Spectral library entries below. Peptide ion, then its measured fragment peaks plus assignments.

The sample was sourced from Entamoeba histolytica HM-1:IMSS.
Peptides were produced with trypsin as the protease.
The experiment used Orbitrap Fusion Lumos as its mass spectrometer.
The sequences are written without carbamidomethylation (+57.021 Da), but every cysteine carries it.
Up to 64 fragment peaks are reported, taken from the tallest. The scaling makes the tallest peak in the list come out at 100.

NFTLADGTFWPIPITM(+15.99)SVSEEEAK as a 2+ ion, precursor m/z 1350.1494
215.139 = 6 "int(TL)"
218.150 = 5 "y2"
234.124 = 10 "a2"
244.213 = 7
262.119 = 33 "b2"
300.203 = 6
329.183 = 5 "y3-H2O"
345.156 = 38 "b3-H2O"
363.167 = 16 "b3"
401.203 = 6 "int(TLAD)"
440.215 = 5
458.241 = 21 "b4-H2O"
459.231 = 5 "int(PITM(+15.99))"
476.245 = 9 "b4"
547.287 = 10 "b5"
605.284 = 6 "y5"
627.327 = 7
644.303 = 5 "b6-H2O"
645.325 = 6 "int(PITM(+15.99)SV)"
662.318 = 9 "b6"
668.820 = 5 "y12 2+"
670.320 = 6
688.333 = 10
692.307 = 24 "y6"
784.363 = 5
785.354 = 7
791.377 = 8 "y7"
802.376 = 14 "b8-H2O"
803.370 = 12
820.380 = 10 "b8"
861.398 = 6
878.410 = 19 "y8"
931.424 = 7
932.421 = 9
949.443 = 15 "b9-H2O"
961.445 = 8 "y9-CH4SO"
967.452 = 8 "b9"
990.440 = 5
1025.447 = 6 "y9"
1062.494 = 17 "y10-CH4SO"
1109.536 = 5
1110.540 = 6
1118.497 = 5
1119.492 = 6
1126.493 = 22 "y10"
1135.517 = 7 "b10-H2O"
1153.534 = 10 "b10"
1250.582 = 7 "b11"
1254.628 = 6
1272.630 = 67 "y12-CH4SO"
1318.622 = 7 "y12-H2O"
1329.619 = 6
1336.628 = 100 "y12"
1385.703 = 5
1449.712 = 8 "y13"
1482.767 = 67 "y14-CH4SO"
1528.743 = 7 "y14-H2O"
1546.767 = 92 "y14"
1668.846 = 21 "y15-CH4SO"
1732.846 = 35 "y15"
1815.902 = 9
1879.923 = 10 "y16"
2037.982 = 5 "y18"
2153.001 = 6 "y19"
Estimated confidence: 99%

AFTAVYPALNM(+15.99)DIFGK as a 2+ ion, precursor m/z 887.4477
169.097 = 8 "int(PA)"
171.113 = 5 "int(AV)"
173.092 = 15 "int(TA)"
191.118 = 25 "a2"
204.134 = 12 "y2"
219.113 = 26 "b2"
231.113 = 6
244.213 = 25
254.150 = 5 "int(TAV-H2O)"
272.161 = 22 "int(TAV)"
275.138 = 5
276.135 = 6
300.203 = 7
302.150 = 55 "b3-H2O"
320.161 = 36 "b3"
325.187 = 8
334.176 = 7 "y3-NH3"
343.198 = 16
345.192 = 8
347.171 = 6
351.203 = 14 "y3"
373.187 = 66 "b4-H2O"
389.182 = 6
391.198 = 42 "b4"
396.225 = 5 "int(PALN)"
419.228 = 6 "int(FTAV)"
444.261 = 6
445.244 = 8 "int(YPAL)"
462.272 = 14 "a5"
464.285 = 7 "y4"
472.256 = 19 "b5-H2O"
488.251 = 6
490.199 = 6 "int(LNM(+15.99)D)"
490.267 = 18 "b5"
509.238 = 7
536.250 = 7
554.260 = 5
561.287 = 17 "y10 2+"
579.314 = 6 "y5"
594.288 = 6
635.319 = 10 "b6-H2O"
642.819 = 8 "y11 2+"
658.287 = 16 "int(PALNM(+15.99)D)"
707.375 = 5
726.351 = 7 "y6"
743.377 = 7
771.369 = 12
776.395 = 10 "y7-CH4SO"
821.349 = 6
840.390 = 12 "y7"
918.432 = 5
953.477 = 9 "y8"
960.517 = 5 "y9-CH4SO"
964.560 = 5
1024.513 = 10 "y9"
1040.552 = 6
1057.567 = 73 "y10-CH4SO"
1104.557 = 5
1119.571 = 7
1121.565 = 100 "y10"
1220.632 = 31 "y11-CH4SO"
1284.630 = 44 "y11"
1319.704 = 6 "y12-CH4SO"
1383.700 = 9 "y12"
Estimated confidence: 99%

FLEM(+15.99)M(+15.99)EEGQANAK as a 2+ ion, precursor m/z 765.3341
167.081 = 4
186.087 = 7 "int(GQ)"
195.076 = 8
196.061 = 6
213.087 = 5
218.150 = 27 "y2"
233.165 = 100 "a2"
243.134 = 5 "int(LE)"
257.125 = 4 "int(GQA)"
259.075 = 15 "int(EM(+15.99)-H2O)"
261.160 = 47 "b2"
277.085 = 16 "int(EM(+15.99))"
293.113 = 4
295.078 = 5 "int(M(+15.99)M(+15.99))"
300.203 = 4
315.167 = 9 "y3-NH3"
332.193 = 28 "y3"
342.112 = 6
360.123 = 5
386.204 = 5 "y4-NH3"
390.202 = 17 "b3"
403.229 = 30 "y4"
406.108 = 12 "int(EM(+15.99)M(+15.99)-H2O)"
424.121 = 7 "int(EM(+15.99)M(+15.99))"
442.207 = 5
471.155 = 4
479.209 = 4
514.263 = 5 "y5-NH3"
529.736 = 4
531.289 = 7 "y5"
535.152 = 8
537.238 = 6 "b4"
538.738 = 9 "y10-CH4SO 2+"
553.165 = 8 "int(EM(+15.99)M(+15.99)E)"
570.737 = 13 "y10 2+"
571.284 = 5 "y6-NH3"
585.253 = 4
588.310 = 51 "y6"
594.255 = 13
603.260 = 5
620.273 = 4 "b5-CH4SO"
664.194 = 5
699.343 = 7 "y7-H2O"
700.336 = 4
701.336 = 8
717.352 = 30 "y7"
733.334 = 6 "prec-CH4SO 2+"
828.386 = 5 "y8-H2O"
829.372 = 4 "y8-NH3"
846.394 = 39 "y8"
878.365 = 4 "b7-CH4SO"
929.433 = 25 "y9-CH4SO"
993.428 = 26 "y9"
997.482 = 5
1012.466 = 9
1076.467 = 22 "y10-CH4SO"
1123.496 = 4
1140.466 = 11 "y10"
1141.500 = 14
1187.495 = 10
1188.481 = 5
1205.509 = 27 "y11-CH4SO"
1251.496 = 5 "y11-H2O"
1269.509 = 16 "y11"
Estimated confidence: 99%

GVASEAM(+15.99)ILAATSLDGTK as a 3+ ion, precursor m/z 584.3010
157.097 = 71 "b2"
157.133 = 5 "int(LA-CO)"
159.076 = 9 "int(AS)"
169.134 = 5
173.128 = 6 "int(SL-CO)"
183.113 = 7 "int(SL-H2O)"
185.129 = 7 "int(LA)"
189.087 = 6 "int(TS)"
199.181 = 7
201.123 = 8 "int(SL)"
217.082 = 7 "int(SE)"
219.080 = 17 "int(AM(+15.99))"
228.134 = 17 "b3"
233.132 = 10 "int(M(+15.99)I-CO)"
244.213 = 36
253.130 = 9
261.126 = 7 "int(M(+15.99)I)"
270.108 = 8 "int(ASE-H2O)"
288.119 = 16 "int(ASE)"
300.203 = 15
305.182 = 37 "y3"
330.112 = 9 "int(EAM(+15.99)-H2O)"
331.644 = 10
332.165 = 10 "int(AM(+15.99)I)"
348.123 = 6 "int(EAM(+15.99))"
359.157 = 9 "int(ASEA)"
399.185 = 6
407.697 = 6
417.146 = 7
420.209 = 23 "y4"
435.155 = 17 "int(SEAM(+15.99))"
488.182 = 7
506.191 = 18
515.245 = 8 "b6"
520.242 = 6
530.228 = 6
533.293 = 20 "y5"
548.237 = 7
551.615 = 6
555.277 = 6
598.281 = 5 "b7-CH4SO"
601.268 = 6
619.275 = 12
620.327 = 35 "y6"
632.282 = 6
644.269 = 12 "b7-H2O"
662.281 = 21 "b7"
703.360 = 6 "y7-H2O"
711.364 = 6 "b8-CH4SO"
721.373 = 50 "y7"
732.357 = 7
746.324 = 15
757.351 = 9 "b8-H2O"
774.399 = 11 "y8-H2O"
775.358 = 15 "b8"
792.409 = 58 "y8"
793.424 = 27
845.437 = 19 "y9-H2O"
859.407 = 6
863.446 = 100 "y9"
892.513 = 12
958.519 = 11 "y10-H2O"
976.530 = 44 "y10"
1089.612 = 18 "y11"
Estimated confidence: 99%